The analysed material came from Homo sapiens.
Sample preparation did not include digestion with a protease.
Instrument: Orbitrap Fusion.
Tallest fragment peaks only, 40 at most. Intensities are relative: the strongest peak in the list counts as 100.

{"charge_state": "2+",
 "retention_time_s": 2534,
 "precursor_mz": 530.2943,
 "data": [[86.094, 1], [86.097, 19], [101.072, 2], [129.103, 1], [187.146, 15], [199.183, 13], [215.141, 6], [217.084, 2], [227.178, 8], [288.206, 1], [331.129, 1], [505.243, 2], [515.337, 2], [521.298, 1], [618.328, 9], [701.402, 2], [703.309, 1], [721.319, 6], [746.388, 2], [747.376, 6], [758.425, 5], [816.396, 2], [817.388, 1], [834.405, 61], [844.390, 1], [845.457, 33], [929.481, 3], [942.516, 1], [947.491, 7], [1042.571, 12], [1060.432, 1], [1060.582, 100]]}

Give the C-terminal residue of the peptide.
Valine, symbol V.

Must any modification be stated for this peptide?
No, there is none to report.

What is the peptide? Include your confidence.
TLSGGELQRV
Estimated probability: 99%

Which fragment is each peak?
y_4 at 515.337 | y_6 at 701.402 | y_7 at 758.425 | y_8 at 845.457 | b_2 at 215.141 | b_9 at 942.516 | a_2 at 187.146 | precursor-H2O++ at 521.298 | int SGGE at 331.129 | imm(L/I) at 86.097 | imm(Q) at 101.072

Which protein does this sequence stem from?
ATP-binding cassette sub-family E member 1 (ABCE1, P61221), residues 461 to 470.

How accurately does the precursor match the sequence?
Error in ppm: +1.9 (calculated m/z 530.2933).

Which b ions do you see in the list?
b2 and b9.